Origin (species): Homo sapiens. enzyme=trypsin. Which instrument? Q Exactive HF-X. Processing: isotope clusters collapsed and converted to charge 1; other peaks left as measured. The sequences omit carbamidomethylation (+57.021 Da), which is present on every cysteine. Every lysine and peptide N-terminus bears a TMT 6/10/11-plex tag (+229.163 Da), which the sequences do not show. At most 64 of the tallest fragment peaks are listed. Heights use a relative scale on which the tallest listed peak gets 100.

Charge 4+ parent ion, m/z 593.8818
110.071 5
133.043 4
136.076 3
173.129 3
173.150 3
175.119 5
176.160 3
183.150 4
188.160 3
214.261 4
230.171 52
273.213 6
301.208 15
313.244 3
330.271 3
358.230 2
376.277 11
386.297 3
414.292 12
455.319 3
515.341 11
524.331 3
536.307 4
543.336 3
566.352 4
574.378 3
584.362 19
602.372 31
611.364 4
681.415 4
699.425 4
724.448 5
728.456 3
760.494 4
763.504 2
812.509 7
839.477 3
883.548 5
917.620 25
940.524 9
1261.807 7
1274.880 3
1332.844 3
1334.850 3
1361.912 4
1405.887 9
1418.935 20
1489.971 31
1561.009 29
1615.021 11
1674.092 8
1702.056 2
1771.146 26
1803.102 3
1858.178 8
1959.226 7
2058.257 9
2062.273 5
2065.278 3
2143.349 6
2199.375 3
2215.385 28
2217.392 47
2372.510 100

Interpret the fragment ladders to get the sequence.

At charge 4+, a precursor m/z of 593.8818 gives a neutral mass of 2371.498 Da.

y-ion ladder, read starting at the C-terminus, from H2O plus a proton (19.018):
y1 376.277: +357.259 = K(+229.16)
y(n) 917.620: +541.343 = residues left unassigned
y(n) 1274.880: +357.260 = K(+229.16)
y(n) 1361.912: +87.032 = S
y(n) 1418.935: +57.023 = G
y(n) 1489.971: +71.036 = A
y(n) 1561.009: +71.038 = A
y(n) 1674.092: +113.083 = L/I
y(n) 1771.146: +97.054 = P
y(n) 1858.178: +87.032 = S
y(n) 1959.226: +101.048 = T
From the final y ion to the whole peptide (MH+): 413.28 = a gap that fits A + L/I, after taking off the terminal +229.16 (order open)

The b-ion series, read from the N-terminus, with a start of 1.007 (one proton):
b1 301.208: +300.201 = A with the terminal +229.16
b2 414.292: +113.084 = L/I
b3 515.341: +101.049 = T
b4 602.372: +87.031 = S
b5 699.425: +97.053 = P
b6 812.509: +113.084 = L/I
b7 883.548: +71.039 = A

Sequence with mass gaps: ALTSPLAAGSK<gap 541.343>K. L = Leu or Ile.

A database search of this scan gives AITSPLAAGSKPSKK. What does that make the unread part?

- PSK(+229.16): calculated 541.343, observed 541.343
Peptide mass: 2371.497 Da (calculated).

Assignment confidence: confident
Assignments:
m/z 230.17: intact tag
m/z 273.21: a1
m/z 301.21: b1
m/z 376.28: y1
m/z 386.30: a2
m/z 414.29: b2
m/z 455.32: int(KP)
m/z 515.34: b3
m/z 574.38: a4
m/z 584.36: b4-H2O
m/z 602.37: b4
m/z 681.42: b5-H2O
m/z 699.43: b5
m/z 728.46: b11^2+
m/z 812.51: b6
m/z 883.55: b7
m/z 917.62: y4
m/z 1274.88: y5
m/z 1361.91: y6
m/z 1418.94: y7
m/z 1489.97: y8
m/z 1561.01: y9
m/z 1674.09: y10
m/z 1771.15: y11
m/z 1858.18: y12
m/z 1959.23: y13
m/z 2372.51: parent